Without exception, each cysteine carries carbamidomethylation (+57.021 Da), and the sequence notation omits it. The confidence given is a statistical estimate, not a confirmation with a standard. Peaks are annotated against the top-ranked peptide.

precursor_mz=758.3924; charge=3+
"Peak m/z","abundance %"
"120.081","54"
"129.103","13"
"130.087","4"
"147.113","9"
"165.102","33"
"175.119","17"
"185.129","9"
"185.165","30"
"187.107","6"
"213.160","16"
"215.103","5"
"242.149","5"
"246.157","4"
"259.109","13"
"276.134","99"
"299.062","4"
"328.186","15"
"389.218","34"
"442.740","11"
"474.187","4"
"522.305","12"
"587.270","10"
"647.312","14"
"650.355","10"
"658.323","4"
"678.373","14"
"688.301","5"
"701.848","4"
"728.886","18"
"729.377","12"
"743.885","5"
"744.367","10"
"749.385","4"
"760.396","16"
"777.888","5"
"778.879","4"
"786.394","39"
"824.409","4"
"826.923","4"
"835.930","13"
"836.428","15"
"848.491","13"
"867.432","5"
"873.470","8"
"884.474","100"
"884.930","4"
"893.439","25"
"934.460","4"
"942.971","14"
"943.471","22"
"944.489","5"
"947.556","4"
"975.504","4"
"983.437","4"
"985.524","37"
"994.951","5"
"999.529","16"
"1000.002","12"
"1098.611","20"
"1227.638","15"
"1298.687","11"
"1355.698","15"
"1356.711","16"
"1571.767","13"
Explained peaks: 175.12 is y1+ +R, 522.31 is y4+ +TFV, 650.36 is y5+ +Q, 884.47 is y7+ +PH, 442.74 is y7++, 985.52 is y8+ +T, 1098.61 is y9+ +L, 1227.64 is y10+ +E, 1298.69 is y11+ +A, 1355.70 is y12+ +G, 728.89 is y13++ +T, 1571.77 is y14+ +N(+0.98), 786.39 is y14++, 835.93 is y15++ +V, 893.44 is y16++ +D, 942.97 is y17++ +V, 999.53 is y18++ +L, 276.13 is b2+ +FQ, 389.22 is b3+ +L, 867.43 is y7-NH3+, 777.89 is y14-NH3++, 826.92 is y15-H2O++, 884.93 is y16-NH3++, 934.46 is y17-NH3++, 259.11 is b2-NH3+, 185.17 is int LV-CO, 187.11 is int VD-CO, 213.16 is int LV, 215.10 is int VD, 242.15 is int QL, 328.19 is int LVD, 120.08 is imm(F), 836.43 is y15++ 13C, 943.47 is y17++ 13C, 1356.71 is y12+ 13C
Potential peptides:
#1 FQLVDVN(+0.98)TGAELTPHQTFVR (confidence 99%)
Mods: deamidation on N7
Elemental formula: C102H157N27O32
Taxon: Homo sapiens
Stretches of unproven order: F1-Q2, P14-H15, T17-V19

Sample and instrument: The sample comes from Homo sapiens. Sample conditions: run type: fraction series; strain: HEK293; material: cells; fraction: 09. The spectra were recorded with HCD fragmentation.